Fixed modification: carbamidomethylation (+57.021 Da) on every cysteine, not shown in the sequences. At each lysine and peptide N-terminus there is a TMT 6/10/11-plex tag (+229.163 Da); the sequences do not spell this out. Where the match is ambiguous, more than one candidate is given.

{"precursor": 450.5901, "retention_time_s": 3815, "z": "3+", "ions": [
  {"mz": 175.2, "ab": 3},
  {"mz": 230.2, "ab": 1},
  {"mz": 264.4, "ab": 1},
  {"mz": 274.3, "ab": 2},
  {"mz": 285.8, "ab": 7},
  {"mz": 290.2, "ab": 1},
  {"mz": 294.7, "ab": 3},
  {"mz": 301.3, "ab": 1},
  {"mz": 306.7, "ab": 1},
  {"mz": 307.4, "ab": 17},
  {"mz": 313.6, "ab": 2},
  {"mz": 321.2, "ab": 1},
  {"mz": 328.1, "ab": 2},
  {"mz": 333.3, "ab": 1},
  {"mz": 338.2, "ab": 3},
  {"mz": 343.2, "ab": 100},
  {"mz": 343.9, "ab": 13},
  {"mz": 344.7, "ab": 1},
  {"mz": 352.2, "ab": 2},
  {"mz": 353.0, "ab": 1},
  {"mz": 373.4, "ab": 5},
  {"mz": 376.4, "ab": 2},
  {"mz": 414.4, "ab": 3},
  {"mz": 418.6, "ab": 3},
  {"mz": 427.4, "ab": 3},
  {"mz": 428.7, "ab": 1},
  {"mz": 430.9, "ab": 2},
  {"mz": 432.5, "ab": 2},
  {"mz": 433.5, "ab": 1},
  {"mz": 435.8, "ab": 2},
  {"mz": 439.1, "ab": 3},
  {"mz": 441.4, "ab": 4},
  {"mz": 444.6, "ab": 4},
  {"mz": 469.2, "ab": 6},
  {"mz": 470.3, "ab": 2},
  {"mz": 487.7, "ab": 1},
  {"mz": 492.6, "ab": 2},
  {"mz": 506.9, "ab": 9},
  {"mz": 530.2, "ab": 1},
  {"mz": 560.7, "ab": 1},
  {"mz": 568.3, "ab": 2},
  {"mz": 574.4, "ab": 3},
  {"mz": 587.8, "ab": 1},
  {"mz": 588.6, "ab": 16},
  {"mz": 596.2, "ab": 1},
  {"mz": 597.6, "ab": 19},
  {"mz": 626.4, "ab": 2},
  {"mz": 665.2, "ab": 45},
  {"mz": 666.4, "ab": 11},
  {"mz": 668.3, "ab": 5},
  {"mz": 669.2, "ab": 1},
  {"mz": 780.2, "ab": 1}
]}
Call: ALRDPVMYR (almost certain, 99%)
Chemical formula: C57[13C]4H101N16[15N]O15S
Calculated monoisotopic mass: 1348.7488 Da
Backbone bonds with an ion: 6 of 8
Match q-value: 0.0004
Protein match: glutamate--tRNA ligase (PAPYR_6554, A0ABQ8UM84)
Protein's organism: Paratrimastix pyriformis
Stretches of unproven order: A1-L2, P5-V6
Fragment annotation: 343.2 = b4²⁺ | 665.2 = y5 | 588.6 = b8²⁺ | 666.4 = y5 isotope | 506.9 = b7²⁺ | 285.8 = b3²⁺ | 469.2 = y3 | 444.6 = precursor-H2O³⁺ | 441.4 = b6²⁺ | 175.2 = y1 | 338.2 = y2 | 414.4 = b2 | 432.5 = b6-H2O²⁺ | 470.3 = y3 isotope

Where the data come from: Biological source: Paratrimastix pyriformis. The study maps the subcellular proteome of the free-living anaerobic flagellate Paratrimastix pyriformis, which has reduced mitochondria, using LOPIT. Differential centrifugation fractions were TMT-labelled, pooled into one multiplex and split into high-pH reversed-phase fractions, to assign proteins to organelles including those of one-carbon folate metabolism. Sample conditions: material: cells; tmt channels: differential centrifugation subcellular fractions (LOPIT). Cleavage enzyme: trypsin. Instrument: Orbitrap Fusion, CID. Fragment m/z values are accurate only to about 0.5.